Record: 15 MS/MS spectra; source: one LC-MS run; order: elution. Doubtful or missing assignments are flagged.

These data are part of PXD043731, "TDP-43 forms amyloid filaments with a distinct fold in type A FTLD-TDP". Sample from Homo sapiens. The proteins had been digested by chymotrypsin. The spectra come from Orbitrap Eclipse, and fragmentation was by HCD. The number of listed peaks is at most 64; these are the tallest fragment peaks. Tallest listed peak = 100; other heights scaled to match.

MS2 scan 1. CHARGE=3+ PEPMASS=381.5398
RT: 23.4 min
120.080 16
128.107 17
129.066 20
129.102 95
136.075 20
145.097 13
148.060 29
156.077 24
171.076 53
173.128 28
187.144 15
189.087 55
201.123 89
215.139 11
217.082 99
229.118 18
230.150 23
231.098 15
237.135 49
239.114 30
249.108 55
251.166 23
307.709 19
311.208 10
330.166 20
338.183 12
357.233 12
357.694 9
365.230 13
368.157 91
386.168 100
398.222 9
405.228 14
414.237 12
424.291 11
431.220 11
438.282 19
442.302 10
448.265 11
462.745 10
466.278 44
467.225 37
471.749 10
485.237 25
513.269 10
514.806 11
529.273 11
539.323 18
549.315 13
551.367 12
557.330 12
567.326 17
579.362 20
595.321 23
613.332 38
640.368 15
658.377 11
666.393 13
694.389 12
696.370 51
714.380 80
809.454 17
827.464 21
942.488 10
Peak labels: y1 +E = 148.060, y2 +T = 249.108, y3 +H = 386.168, y4 +V = 485.237, y5 +K = 613.332, y6 +T = 714.380, y6^2 = 357.694, y7 +L = 827.464, y7^2 = 414.237, y8 +D = 942.488, y8^2 = 471.749, b2 +VT = 201.123, b6 = 658.377, y2-18 = 231.098, y3-18 = 368.157, y4-18 = 467.225, y5-18 = 595.321, y6-18 = 696.370, y7-18 = 809.454, y7-18^2 = 405.228, y8-18^2 = 462.745, y9-18^2 = 513.269, b6-18 = 640.368, a2 = 173.128, internal LT-28 = 187.144, internal TD-28 = 189.087, internal LT = 215.139, internal TD = 217.082, internal DL = 229.118, internal TK = 230.150, internal VH = 237.135, internal HT = 239.114, internal TDL = 330.166, internal VHT = 338.183, internal KVH = 365.230, internal LTKV = 442.302, internal TKVH = 466.278
Proposed peptide: VTDLTKVHTE
Posterior probability: 0.99
Calculated mass: 1141.5979 Da; Bonds covered: 8 of 9

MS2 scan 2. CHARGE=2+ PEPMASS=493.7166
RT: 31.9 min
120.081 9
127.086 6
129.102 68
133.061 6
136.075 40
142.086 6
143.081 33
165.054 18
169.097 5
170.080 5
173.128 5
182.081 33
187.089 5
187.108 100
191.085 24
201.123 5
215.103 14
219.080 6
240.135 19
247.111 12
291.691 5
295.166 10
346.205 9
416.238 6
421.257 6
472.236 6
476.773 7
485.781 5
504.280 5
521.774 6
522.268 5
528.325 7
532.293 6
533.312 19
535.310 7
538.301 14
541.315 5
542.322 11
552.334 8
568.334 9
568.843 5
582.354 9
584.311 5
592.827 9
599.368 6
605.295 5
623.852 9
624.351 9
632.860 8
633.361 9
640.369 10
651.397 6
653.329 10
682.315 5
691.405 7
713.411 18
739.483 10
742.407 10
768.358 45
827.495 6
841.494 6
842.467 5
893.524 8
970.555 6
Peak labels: y1 +Y = 182.081, y4 +TVR = 538.301, y5 +D = 653.329, y6 +D = 768.358, b2 +SM = 219.080, a2 = 191.085, Imm-Y = 136.075
Proposed peptide: SMDDTVRY
Posterior probability: 0.99
Calculated mass: 985.4175 Da; Bonds covered: 4 of 7

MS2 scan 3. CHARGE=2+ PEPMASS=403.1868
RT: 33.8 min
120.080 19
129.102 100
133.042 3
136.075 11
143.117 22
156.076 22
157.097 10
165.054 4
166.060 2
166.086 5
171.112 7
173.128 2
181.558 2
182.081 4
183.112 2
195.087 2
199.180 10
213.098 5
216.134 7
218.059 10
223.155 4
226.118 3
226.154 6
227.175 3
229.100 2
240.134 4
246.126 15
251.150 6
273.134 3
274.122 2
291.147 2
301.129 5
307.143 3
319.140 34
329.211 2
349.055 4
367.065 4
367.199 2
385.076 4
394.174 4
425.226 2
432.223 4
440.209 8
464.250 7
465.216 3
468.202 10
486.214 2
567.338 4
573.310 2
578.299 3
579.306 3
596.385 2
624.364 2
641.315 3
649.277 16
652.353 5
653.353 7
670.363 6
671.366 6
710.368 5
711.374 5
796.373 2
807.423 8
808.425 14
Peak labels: y1 +Y = 182.081, y2 +H = 319.140, y3 +I = 432.223, y5 +GC(cam) = 649.277, b2 +GV = 157.097, y2-18 = 301.129, a2 = 129.102, internal GC(cam)IH = 468.202, Imm-C(cam) = 133.042, Imm-Y = 136.075
Proposed peptide: GVGC(cam)IHY
Posterior probability: 0.95
Calculated mass: 804.3589 Da; Bonds covered: 4 of 6

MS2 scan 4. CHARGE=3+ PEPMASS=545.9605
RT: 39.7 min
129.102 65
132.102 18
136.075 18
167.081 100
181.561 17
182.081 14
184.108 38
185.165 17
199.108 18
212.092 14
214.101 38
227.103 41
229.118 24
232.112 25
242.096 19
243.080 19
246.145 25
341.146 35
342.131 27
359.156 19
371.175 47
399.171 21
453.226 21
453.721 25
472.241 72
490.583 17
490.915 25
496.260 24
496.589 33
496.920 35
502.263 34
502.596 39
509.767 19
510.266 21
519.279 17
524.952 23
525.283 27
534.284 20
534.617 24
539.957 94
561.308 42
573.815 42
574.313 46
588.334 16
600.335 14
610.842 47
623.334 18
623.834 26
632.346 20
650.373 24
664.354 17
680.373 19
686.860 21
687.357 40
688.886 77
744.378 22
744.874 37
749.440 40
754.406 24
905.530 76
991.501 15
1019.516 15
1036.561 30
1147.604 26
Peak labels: y1 +L = 132.102, y2 +N = 246.145, y4 +PE = 472.241, y5 +K = 600.335, y9^2 = 561.308, y10^2 +V = 610.842, y12^2 +GV = 688.886, y13^2 +M = 754.406, y2-17 = 229.118, y12-17^2 = 680.373, b2-18 = 242.096, b2-17 = 243.080, b4-17 = 399.171, b8-18^2 = 453.226, b8-17^2 = 453.721, b9-17 = 1019.516, b9-18^2 = 509.767, b10-17 = 1147.604, b10-18^2 = 573.815, b12-18^2 = 686.860, b12-17^2 = 687.357, b13-17^2 = 744.378, a2 = 232.112, prec-18^3 = 539.957, internal PE-28 = 199.108, internal PE = 227.103, internal PEN = 341.146, b9-18^2 13C = 510.266, b10-18^2 13C = 574.313, b13-17^2 13C = 744.874
Proposed peptide: QMGVVHRDLKPENL
Posterior probability: 0.99
Calculated mass: 1634.8563 Da; Bonds covered: 8 of 13

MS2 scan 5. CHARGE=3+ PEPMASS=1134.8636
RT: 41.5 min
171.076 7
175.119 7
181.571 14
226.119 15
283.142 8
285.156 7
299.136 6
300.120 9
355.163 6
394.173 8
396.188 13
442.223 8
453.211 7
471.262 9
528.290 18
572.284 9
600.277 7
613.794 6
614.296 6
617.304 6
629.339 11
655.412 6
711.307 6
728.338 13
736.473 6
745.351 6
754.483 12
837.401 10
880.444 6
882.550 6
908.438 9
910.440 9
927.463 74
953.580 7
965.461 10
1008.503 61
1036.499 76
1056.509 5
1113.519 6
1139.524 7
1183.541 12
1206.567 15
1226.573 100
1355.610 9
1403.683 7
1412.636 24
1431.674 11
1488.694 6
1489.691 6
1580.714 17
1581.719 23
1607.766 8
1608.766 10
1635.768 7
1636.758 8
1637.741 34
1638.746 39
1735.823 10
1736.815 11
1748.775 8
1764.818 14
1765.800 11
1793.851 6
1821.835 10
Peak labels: y32^2 = 1607.766, b4 = 355.163, b12 = 1183.541, b17 = 1636.758, b18 +E = 1765.800, b18-17 = 1748.775, a17 = 1608.766
Proposed peptide: DAPATEPSGTQQPAPSTESSGLAQPEHGPNTDLL with an M+2 precursor
Posterior probability: 0.40
Alternatives: DAPATEPSGTQQPAPSTESSGLAQPEHGPN(deam)TDLL with an M+1 precursor [0.05]
The extra dalton could be deamidation or an isotope peak.

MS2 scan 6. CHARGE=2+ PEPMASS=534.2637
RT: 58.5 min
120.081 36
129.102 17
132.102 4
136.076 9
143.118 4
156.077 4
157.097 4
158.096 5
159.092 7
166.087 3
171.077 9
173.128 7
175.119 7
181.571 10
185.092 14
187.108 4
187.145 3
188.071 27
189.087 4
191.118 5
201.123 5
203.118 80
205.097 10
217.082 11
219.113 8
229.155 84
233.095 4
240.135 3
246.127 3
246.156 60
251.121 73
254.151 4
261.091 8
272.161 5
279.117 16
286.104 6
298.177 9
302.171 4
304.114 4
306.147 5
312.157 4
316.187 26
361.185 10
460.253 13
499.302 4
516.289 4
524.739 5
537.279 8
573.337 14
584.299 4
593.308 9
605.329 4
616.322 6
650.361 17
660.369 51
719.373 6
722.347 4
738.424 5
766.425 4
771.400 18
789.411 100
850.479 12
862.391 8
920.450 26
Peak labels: y1 +R = 175.119, y2 +A = 246.156, y3 +D = 361.185, y4 +V = 460.253, y5 +L = 573.337, y6 +S = 660.369, y7 +E = 789.411, y8 +M = 920.450, b2 +FM = 279.117, y7-18 = 771.400, a2 = 251.121, internal SL-28 = 173.128, internal ES-28 = 189.087, internal SL = 201.123, internal ES = 217.082, internal ME-28 = 233.095, internal ME = 261.091, Imm-F = 120.081
Proposed peptide: FMESLVDAR
Posterior probability: 0.99
Calculated mass: 1066.5117 Da; Bonds covered: 8 of 8

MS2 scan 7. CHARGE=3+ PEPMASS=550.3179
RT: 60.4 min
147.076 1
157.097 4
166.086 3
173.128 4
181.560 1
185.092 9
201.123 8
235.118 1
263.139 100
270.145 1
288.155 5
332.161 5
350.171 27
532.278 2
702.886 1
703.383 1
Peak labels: b13^2 = 702.886, b13^2 13C = 703.383
Proposed peptide: LNAREPKVVNGPEIL
Posterior probability: 0.35

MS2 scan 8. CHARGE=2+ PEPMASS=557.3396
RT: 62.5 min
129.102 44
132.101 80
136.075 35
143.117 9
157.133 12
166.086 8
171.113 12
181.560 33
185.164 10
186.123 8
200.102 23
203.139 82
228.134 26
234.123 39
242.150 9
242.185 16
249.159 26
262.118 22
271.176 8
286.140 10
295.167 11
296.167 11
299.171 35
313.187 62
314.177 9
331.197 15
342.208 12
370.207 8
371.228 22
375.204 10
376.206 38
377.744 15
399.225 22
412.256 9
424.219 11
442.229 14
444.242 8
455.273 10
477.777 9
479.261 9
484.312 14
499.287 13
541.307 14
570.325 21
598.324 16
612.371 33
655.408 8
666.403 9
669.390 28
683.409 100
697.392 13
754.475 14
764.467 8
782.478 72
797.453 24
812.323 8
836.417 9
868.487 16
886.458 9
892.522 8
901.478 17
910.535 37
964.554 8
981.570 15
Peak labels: y1 +L = 132.101, y2 +A = 203.139, y3 +Q = 331.197, b2 +IK = 242.185, b3 +E = 371.228, b4 +I = 484.312, b6 +GA = 612.371, b7 +A = 683.409, b7^2 = 342.208, b8 +V = 782.478, b9 +Q = 910.535, b10 +A = 981.570, y3-18 = 313.187, y4-18 = 412.256, b8-18 = 764.467, b9-18 = 892.522, b10-17 = 964.554, internal GAA = 200.102, internal IGA = 242.150, internal AVQ = 299.171, internal AAVQ = 370.207
Proposed peptide: IKEIGAAVQAL with an M+1 precursor
Posterior probability: 0.99
Calculated mass: 1111.6601 Da; Bonds covered: 8 of 10

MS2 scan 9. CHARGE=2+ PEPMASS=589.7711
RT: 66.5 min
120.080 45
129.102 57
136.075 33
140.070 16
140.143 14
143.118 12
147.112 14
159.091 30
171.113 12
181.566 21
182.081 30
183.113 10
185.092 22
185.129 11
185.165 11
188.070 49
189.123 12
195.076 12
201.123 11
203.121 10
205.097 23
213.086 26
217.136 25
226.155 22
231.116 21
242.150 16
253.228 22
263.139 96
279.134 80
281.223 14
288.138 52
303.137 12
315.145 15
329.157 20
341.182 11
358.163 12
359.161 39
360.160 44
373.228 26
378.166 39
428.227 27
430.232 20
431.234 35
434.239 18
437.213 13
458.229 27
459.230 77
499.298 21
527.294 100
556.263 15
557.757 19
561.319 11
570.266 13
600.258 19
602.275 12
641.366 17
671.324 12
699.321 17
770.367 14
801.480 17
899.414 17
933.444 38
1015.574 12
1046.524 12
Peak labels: y1 +Y = 182.081, y2 +P = 279.134, b4 = 600.258, b5 +V = 699.321, b6 +A = 770.367, b7 +E = 899.414, Imm-F = 120.080, Imm-Y = 136.075, Imm-W = 159.091
Proposed peptide: FWEHVAEPY with an M+1 precursor
Posterior probability: 0.80

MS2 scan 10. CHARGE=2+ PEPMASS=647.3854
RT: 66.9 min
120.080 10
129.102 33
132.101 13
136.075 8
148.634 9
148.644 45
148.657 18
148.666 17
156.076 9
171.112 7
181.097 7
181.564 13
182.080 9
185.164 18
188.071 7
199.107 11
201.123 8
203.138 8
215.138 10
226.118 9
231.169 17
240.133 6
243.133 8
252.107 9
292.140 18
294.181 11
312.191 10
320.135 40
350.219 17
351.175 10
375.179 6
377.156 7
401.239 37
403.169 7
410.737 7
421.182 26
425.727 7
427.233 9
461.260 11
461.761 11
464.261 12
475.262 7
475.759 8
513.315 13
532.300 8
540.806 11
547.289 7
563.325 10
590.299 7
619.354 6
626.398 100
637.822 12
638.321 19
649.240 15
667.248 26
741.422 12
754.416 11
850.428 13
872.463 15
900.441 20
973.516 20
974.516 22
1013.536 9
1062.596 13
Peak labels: y1 +L = 132.101, y2 +V = 231.169, y9^2 = 540.806, b3 +LVH = 350.219, b4 +N = 464.261, b5 +V = 563.325, b7^2 +KE = 410.737, b9 +LE = 1062.596, y9-17^2 = 532.300, a2 = 185.164
Proposed peptide: LVHNVKELEVL with an M+1 precursor
Posterior probability: 0.90
Calculated mass: 1291.7500 Da; Bonds covered: 7 of 10

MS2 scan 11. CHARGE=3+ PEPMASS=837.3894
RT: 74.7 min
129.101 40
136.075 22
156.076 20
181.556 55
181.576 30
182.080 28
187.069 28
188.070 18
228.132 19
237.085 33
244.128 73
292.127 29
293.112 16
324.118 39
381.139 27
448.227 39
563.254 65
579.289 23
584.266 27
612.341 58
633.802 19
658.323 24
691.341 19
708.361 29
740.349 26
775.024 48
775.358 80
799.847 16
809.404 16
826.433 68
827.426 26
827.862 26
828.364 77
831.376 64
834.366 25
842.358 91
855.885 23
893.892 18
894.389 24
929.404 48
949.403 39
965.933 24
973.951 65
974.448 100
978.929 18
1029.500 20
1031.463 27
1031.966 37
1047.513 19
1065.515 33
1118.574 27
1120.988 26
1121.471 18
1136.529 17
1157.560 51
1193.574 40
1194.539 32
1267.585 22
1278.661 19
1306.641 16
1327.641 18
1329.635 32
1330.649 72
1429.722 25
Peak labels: y2 +SW = 292.127, y3 +R = 448.227, y4 +D = 563.254, y7 +GVD = 834.366, y14^2 = 842.358, y16^2 +VD = 949.403, b6 = 612.341, b8 +VD = 826.433, b12^2 = 658.323, b18^2 = 973.951, b19^2 +D = 1031.463, b8-17 = 809.404, prec-17^3 = 831.376, internal GVA = 228.132, b18^2 13C = 974.448, b19^2 13C = 1031.966
Proposed peptide: RIGVADVDMSRDSC(cam)IGVDDRSW with an M+1 precursor
Posterior probability: 0.90
Calculated mass: 2508.1486 Da; Bonds covered: 7 of 21

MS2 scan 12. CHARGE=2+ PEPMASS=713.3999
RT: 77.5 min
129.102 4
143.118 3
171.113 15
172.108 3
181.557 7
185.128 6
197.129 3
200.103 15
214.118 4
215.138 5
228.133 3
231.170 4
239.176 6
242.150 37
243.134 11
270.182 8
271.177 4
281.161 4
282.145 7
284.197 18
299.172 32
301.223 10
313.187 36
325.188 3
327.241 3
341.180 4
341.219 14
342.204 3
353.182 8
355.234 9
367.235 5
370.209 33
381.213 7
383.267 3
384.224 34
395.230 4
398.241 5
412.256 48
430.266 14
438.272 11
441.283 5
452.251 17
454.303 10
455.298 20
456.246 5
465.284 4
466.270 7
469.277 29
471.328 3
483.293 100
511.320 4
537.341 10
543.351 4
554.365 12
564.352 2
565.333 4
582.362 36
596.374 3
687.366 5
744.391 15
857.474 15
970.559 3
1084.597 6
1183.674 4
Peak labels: y6 = 687.366, y7 +G = 744.391, y8 +I = 857.474, y9 +I = 970.559, y10 +N = 1084.597, y11 +V = 1183.674, b2 +IE = 243.134, b3 +V = 342.204, b4 +N = 456.246, y1-18 = 129.102, a2 = 215.138
Proposed peptide: IEVNIIGPQLSDK
Posterior probability: 0.90
Calculated mass: 1424.7875 Da; Bonds covered: 6 of 12

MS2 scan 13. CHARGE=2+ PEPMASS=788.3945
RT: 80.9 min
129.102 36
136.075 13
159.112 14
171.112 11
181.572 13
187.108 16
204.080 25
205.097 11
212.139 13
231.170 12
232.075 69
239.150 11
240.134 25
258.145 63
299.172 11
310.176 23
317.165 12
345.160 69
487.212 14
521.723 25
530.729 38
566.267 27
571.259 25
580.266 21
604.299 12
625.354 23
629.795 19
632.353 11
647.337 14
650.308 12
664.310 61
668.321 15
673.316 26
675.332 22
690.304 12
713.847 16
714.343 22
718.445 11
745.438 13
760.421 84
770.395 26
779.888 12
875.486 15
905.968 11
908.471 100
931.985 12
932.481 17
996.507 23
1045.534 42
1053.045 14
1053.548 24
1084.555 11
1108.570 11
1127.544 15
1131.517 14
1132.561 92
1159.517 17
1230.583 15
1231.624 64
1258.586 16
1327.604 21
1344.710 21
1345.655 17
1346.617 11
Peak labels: y2 +VL = 231.170, y9 = 908.471, y10 +H = 1045.534, y11 +S = 1132.561, y12 +V = 1231.624, y13 +I = 1344.710, b2 +C(cam)A = 232.075, b3 +I = 345.160, b6 +VSH = 668.321, b9^2 +PAD(na) = 487.212, b10^2 +S = 530.729, b11 +V = 1159.517, b11^2 = 580.266, b12 +V = 1258.586, b12^2 = 629.795, b13^2 +S = 673.316, b6-18 = 650.308, b10-18^2 = 521.723, b11-18^2 = 571.259, b13-18 = 1327.604, b13-18^2 = 664.310, b14-18^2 = 713.847, a2 = 204.080, a3 = 317.165, a11 = 1131.517, a12 = 1230.583, prec-17^2 = 779.888, internal VS-28 = 159.112, internal VS = 187.108, b14-18^2 13C = 714.343
Proposed peptide: C(cam)AIVSHPADSVVSVL, carrying a sodium ion in place of a proton (+21.982 Da) at an undetermined site
Posterior probability: 0.90

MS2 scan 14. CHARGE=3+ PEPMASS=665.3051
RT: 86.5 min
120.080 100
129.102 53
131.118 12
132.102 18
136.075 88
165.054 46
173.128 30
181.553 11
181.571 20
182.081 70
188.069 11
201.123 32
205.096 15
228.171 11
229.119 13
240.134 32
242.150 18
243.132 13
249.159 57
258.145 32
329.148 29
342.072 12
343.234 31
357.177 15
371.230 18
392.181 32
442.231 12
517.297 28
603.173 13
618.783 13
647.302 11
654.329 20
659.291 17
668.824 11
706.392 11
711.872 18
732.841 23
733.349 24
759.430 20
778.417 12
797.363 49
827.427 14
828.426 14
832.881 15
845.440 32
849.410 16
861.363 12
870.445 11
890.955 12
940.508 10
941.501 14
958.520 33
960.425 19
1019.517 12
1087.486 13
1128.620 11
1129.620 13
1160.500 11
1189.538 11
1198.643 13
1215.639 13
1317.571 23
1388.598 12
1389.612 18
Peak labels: y1 +Y = 182.081, y2 +F = 329.148, b3 +YID = 392.181, b11^2 = 618.783, b13^2 +VE = 732.841, b14^2 +E = 797.363, b15^2 +A = 832.881, a2 = 249.159, prec-17^3 = 659.291, Imm-F = 120.080, Imm-Y = 136.075, b13^2 13C = 733.349
Proposed peptide: YIDIDIHHGDGVEEAFY with an M+1 precursor
Posterior probability: 0.90
Calculated mass: 1991.8901 Da; Bonds covered: 6 of 16

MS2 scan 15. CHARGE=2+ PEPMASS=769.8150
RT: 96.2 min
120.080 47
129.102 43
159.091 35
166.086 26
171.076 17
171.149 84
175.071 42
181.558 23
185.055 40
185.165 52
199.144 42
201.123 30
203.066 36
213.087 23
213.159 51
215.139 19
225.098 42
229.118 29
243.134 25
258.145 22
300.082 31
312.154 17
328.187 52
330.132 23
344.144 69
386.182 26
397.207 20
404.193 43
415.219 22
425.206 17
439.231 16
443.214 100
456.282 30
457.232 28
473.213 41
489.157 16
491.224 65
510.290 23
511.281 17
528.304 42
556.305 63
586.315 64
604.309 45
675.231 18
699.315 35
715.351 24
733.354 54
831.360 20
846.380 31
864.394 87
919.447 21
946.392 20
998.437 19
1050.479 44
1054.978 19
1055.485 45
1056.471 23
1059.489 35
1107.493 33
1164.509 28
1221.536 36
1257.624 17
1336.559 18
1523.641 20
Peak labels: y1 +F = 166.086, y3 +HT = 404.193, y4 +S = 491.224, y5 +I = 604.309, y6 +E = 733.354, y7 +M = 864.394, y8 +W = 1050.479, y9 +G = 1107.493, y10 +G = 1164.509, y11 +G = 1221.536, y12 +D = 1336.559, b2 +DS = 203.066, b6 = 489.157, b7 +W = 675.231, y3-18 = 386.182, y4-18 = 473.213, y6-18 = 715.351, y7-18 = 846.380, b2-18 = 185.055, b3-18 = 300.082, a2 = 175.071, internal ISHT = 439.231, Imm-F = 120.080, Imm-W = 159.091
Proposed peptide: DSDGGGWMEISHTF
Posterior probability: 0.99
Calculated mass: 1537.6144 Da; Bonds covered: 11 of 13